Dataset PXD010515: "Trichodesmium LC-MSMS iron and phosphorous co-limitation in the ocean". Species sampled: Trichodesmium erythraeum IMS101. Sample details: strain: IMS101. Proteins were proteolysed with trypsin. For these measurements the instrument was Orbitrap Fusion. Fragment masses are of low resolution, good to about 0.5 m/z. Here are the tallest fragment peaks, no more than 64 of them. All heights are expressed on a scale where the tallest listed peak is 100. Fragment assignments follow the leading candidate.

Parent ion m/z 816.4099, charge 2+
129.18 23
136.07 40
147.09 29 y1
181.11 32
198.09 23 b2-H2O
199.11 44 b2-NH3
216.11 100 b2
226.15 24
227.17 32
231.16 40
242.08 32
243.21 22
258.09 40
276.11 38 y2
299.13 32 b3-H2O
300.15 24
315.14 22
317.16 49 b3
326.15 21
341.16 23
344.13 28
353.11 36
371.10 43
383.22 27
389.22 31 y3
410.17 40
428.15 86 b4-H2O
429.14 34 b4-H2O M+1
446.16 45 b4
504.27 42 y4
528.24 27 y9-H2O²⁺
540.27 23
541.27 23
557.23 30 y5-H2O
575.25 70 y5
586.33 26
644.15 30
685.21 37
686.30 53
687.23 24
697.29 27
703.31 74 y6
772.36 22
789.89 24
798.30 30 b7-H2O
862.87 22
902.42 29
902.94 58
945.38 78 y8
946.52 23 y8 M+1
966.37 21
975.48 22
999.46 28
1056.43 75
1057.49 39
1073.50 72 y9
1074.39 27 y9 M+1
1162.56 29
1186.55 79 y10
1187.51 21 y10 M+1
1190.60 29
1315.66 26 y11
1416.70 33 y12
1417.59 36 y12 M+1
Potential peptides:
1. SQTEIQEIQADLEK - 99%
Elemental formula: C68H114N18O28
Monoisotopic mass: 1630.8050 Da
Backbone bonds with an ion: 11 of 13
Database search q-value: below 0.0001